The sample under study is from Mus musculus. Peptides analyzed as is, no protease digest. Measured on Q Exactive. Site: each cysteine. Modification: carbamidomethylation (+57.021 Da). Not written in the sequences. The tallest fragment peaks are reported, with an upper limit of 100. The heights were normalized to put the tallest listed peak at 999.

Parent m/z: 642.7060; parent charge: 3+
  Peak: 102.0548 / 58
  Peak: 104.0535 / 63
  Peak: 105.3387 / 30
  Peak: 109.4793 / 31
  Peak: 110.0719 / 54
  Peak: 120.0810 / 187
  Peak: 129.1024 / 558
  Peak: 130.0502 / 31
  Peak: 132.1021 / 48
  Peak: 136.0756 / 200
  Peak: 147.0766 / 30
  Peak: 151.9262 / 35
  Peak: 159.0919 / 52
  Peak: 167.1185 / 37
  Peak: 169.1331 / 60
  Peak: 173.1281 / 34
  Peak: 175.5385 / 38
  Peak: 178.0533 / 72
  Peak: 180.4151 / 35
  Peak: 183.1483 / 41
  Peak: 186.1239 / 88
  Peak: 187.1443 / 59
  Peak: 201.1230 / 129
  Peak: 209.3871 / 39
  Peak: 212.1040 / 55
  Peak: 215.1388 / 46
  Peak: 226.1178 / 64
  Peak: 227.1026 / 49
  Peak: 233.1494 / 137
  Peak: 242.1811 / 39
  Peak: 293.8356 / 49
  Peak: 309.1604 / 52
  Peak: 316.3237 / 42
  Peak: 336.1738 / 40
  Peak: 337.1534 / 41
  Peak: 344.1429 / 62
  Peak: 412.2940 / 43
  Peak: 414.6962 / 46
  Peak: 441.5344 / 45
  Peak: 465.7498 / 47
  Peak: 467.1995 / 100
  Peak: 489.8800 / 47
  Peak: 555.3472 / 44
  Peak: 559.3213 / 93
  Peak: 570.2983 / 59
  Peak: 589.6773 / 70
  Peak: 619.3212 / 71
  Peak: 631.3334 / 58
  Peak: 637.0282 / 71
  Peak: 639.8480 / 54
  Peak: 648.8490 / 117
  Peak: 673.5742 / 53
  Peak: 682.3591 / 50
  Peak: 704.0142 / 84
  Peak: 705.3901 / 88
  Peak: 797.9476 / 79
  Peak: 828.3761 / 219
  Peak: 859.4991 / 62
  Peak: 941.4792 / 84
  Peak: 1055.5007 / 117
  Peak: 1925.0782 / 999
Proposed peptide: AIRNDEELNKLLGKVTI
How sure: very strong, 99%
Chemical formula: C84H148N24O27; Calculated monoisotopic mass: 1925.0946 Da; Mass error: +0.8 ppm; Explained intensity: 22%; Bond coverage: 8 of 16; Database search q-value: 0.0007; Observed mass: 1925.096 Da; Residues the ladder does not order: A1-D5, L8-N9, K10-L11, G13-K14
Explained peaks: {"Imm-E": 102.0548, "y1": 132.1021, "b2-H2O": 167.1185, "y2-H2O": 215.1388, "y2": 233.1494, "KLLG internal": 412.2940, "b7^2": 414.6962, "b5": 570.2983, "parent-NH3^3": 637.0282, "b11-H2O^2": 639.8480, "b11^2": 648.8490, "b12^2": 705.3901, "b14^2": 797.9476, "b7": 828.3761, "b9": 1055.5007}